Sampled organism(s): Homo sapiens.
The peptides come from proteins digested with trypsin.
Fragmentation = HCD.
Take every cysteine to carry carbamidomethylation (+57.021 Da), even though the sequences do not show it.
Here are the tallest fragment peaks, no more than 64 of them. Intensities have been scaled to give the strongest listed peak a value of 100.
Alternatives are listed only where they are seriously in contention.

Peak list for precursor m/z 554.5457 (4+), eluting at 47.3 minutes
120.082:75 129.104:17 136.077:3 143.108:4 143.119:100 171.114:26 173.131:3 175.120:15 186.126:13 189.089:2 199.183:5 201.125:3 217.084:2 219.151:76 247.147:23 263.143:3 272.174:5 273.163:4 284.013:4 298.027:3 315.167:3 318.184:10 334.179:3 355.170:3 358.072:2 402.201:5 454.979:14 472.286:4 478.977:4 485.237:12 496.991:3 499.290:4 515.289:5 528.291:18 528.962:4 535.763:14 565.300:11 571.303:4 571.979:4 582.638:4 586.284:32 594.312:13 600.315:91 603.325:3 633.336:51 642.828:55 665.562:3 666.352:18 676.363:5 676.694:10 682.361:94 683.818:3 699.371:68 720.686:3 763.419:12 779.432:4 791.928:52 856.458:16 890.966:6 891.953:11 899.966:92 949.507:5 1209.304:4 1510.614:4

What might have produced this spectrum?
AVFVSEGKILTTGFSRMSER
ID confidence: 99%
Runners-up: -

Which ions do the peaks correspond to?
120.082: F immonium, 143.119: a2, 171.114: b2, 175.120: y1, 186.126: internal GK, 189.089: internal SE-CO, 217.084: internal SE, 219.151: internal VF-CO, 247.147: internal VF, 315.167: internal EGK, 318.184: b3, 334.179: internal FVS, 402.201: internal SEGK, 485.237: y8++, 528.291: y14+++, 535.763: y9++, 571.303: y15+++, 586.284: y10++, 600.315: y16+++, 633.336: b6, 642.828: y11++, 682.361: y18+++, 699.371: y12++, 763.419: y13++, 791.928: y14++, 856.458: y15++, 890.966: y16-H2O++, 899.966: y16++, 949.507: y17++

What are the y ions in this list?
y1, y8, y9, y10, y11, y12, y13, y14, y15, y16, y17 and y18.

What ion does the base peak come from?
The ion a2 accounts for m/z 143.119: the first 2 residues (AV), charge 1+, minus CO.

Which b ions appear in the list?
b2, b3 and b6.